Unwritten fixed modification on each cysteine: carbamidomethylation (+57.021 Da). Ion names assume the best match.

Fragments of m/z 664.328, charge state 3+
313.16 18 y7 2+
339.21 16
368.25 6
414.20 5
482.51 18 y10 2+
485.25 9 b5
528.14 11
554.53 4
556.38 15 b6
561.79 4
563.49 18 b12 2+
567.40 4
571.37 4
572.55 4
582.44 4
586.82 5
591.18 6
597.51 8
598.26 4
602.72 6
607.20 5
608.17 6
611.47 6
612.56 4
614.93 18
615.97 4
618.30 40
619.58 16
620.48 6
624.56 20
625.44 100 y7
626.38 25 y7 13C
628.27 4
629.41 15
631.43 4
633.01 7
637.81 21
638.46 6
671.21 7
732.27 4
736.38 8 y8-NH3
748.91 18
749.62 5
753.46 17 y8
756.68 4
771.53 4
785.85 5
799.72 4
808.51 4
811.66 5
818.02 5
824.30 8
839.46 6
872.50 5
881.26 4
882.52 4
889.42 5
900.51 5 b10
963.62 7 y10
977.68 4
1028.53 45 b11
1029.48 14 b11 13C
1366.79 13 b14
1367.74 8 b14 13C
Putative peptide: [Formyl]-RSAAAADGGDQPLQPPGAAGR
Probability: 0.45
Next best: RS[Formyl]AAAADGGDQPLQPPGAAGR, probability 0.40
These differ only in where the modification sits.
Organism: Mus musculus

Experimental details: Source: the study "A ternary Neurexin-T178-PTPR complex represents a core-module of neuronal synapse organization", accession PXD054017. Species listed for the study: Mus musculus and Rattus norvegicus. Sample conditions: material: brain membrane fraction; treatment: affinity purification with anti-XKR6; method: Orbitrap Elite, CID top10. The protease used was trypsin. Peptides were fragmented with CID. Fragment m/z values are accurate only to about 0.5.